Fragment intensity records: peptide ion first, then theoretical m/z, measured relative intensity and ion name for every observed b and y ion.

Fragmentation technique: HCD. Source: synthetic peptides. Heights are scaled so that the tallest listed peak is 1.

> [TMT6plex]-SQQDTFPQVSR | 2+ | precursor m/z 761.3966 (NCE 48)
688.346: 1.000 "b4"
175.119: 0.950 "y1"
317.202: 0.590 "b1"
445.261: 0.450 "b2"
789.394: 0.350 "b5"
262.151: 0.290 "y2"
586.331: 0.270 "y5"
573.319: 0.220 "b3"
834.447: 0.210 "y7"
936.462: 0.100 "b6"
361.219: 0.090 "y3"
733.399: 0.090 "y6"
489.278: 0.050 "y4"

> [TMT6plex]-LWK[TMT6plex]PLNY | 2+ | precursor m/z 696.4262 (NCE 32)
605.889: 1.000 "b6^2"
343.254: 0.850 "b1"
1049.598: 0.700 "y6"
548.868: 0.590 "b5^2"
863.519: 0.510 "y5"
886.591: 0.510 "b3"
529.334: 0.360 "b2"
506.261: 0.320 "y4"
296.124: 0.130 "y2"
492.326: 0.080 "b4^2"
182.081: 0.050 "y1"

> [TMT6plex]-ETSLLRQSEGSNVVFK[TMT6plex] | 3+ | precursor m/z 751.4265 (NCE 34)
523.344: 1.000 "y2"
766.399: 0.950 "b12^2"
622.413: 0.825 "y3"
815.934: 0.663 "b13^2"
376.276: 0.587 "y1"
637.351: 0.400 "b9^2"
865.468: 0.387 "b14^2"
947.533: 0.363 "y15^2"
465.285: 0.337 "b6^2"
359.213: 0.312 "b1"
660.377: 0.312 "b4"
773.461: 0.275 "b5"
721.481: 0.225 "y4"
979.577: 0.213 "y7"
939.002: 0.162 "b15^2"
547.292: 0.137 "b3"
709.378: 0.125 "b11^2"
835.524: 0.125 "y5"
460.260: 0.100 "b2"
665.862: 0.100 "b10^2"
897.010: 0.100 "y14^2"
572.830: 0.088 "b8^2"
740.409: 0.088 "y11^2"
796.952: 0.075 "y12^2"
922.556: 0.075 "y6"
529.314: 0.050 "b7^2"
853.494: 0.038 "y13^2"
1195.652: 0.038 "y9"
1323.711: 0.038 "y10"

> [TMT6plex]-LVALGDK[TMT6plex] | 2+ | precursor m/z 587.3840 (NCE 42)
343.254: 1.000 "b1"
376.276: 0.960 "y1"
442.323: 0.690 "b2"
513.360: 0.630 "b3"
548.324: 0.410 "y3"
732.445: 0.370 "y5"
661.408: 0.260 "y4"
831.514: 0.250 "y6"
626.444: 0.210 "b4"
798.492: 0.190 "b6"
491.303: 0.130 "y2"
683.465: 0.060 "b5"

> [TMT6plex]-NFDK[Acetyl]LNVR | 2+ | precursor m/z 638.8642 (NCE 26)
671.420: 1.000 "y5"
606.308: 0.990 "b3"
175.119: 0.310 "y1"
776.414: 0.210 "b4"
1003.541: 0.190 "b6"
344.213: 0.180 "b1"
889.498: 0.140 "b5"
388.711: 0.110 "b4^2"
933.515: 0.110 "y7"
1102.609: 0.110 "b7"
551.808: 0.100 "b7^2"
786.447: 0.100 "y6"
445.253: 0.070 "b5^2"
274.187: 0.050 "y2"
491.282: 0.050 "b2"
502.274: 0.040 "b6^2"
501.314: 0.030 "y4"

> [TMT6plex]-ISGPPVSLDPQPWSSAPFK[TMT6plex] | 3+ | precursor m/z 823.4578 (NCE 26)
620.397: 1.000 "y3"
1095.625: 0.980 "b9"
1320.736: 0.770 "b11"
574.819: 0.470 "y8^2"
1148.630: 0.450 "y8"
687.374: 0.280 "y10^2"
865.498: 0.250 "y6"
778.466: 0.200 "y5"
780.482: 0.190 "b6"
980.598: 0.180 "b8"
691.434: 0.150 "y4"
867.514: 0.090 "b7"
376.276: 0.070 "y1"
1373.741: 0.070 "y10"
1051.577: 0.060 "y7"
310.702: 0.050 "y3^2"
487.308: 0.040 "b3"
744.888: 0.030 "y11^2"
801.430: 0.030 "y12^2"
343.254: 0.020 "b1"
523.344: 0.020 "y2"
584.361: 0.020 "b4"
1192.677: 0.020 "b10"
1276.689: 0.020 "y9"
430.286: 0.010 "b2"

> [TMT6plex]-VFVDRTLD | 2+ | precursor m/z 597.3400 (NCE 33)
530.821: 1.000 "b7^2"
504.278: 0.650 "y4"
690.402: 0.620 "b4"
865.441: 0.540 "y7"
329.239: 0.440 "b1"
423.755: 0.420 "b5^2"
474.279: 0.420 "b6^2"
476.307: 0.170 "b2"
247.129: 0.130 "y2"
718.373: 0.100 "y6"
619.305: 0.080 "y5"

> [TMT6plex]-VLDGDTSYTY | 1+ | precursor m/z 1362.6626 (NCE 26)
557.350: 1.000 "b3"
729.398: 0.900 "b5"
1080.541: 0.610 "b8"
1181.589: 0.590 "b9"
917.478: 0.450 "b7"
830.446: 0.300 "b6"
329.239: 0.230 "b1"
442.323: 0.210 "b2"
614.371: 0.080 "b4"
1034.431: 0.060 "y9"

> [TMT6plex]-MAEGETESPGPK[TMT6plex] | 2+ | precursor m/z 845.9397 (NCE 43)
627.403: 1.000 "y4"
361.211: 0.810 "b1"
473.328: 0.670 "y2"
432.248: 0.460 "b2"
561.290: 0.420 "b3"
747.354: 0.370 "b5"
530.350: 0.310 "y3"
977.445: 0.260 "b7"
714.435: 0.240 "y5"
376.276: 0.210 "y1"
618.312: 0.190 "b4"
848.402: 0.180 "b6"
1064.477: 0.150 "b8"
944.525: 0.050 "y7"
1130.589: 0.040 "y9"
1218.551: 0.040 "b10"
843.477: 0.030 "y6"
1259.632: 0.020 "y10"
1330.669: 0.020 "y11"
1073.568: 0.010 "y8"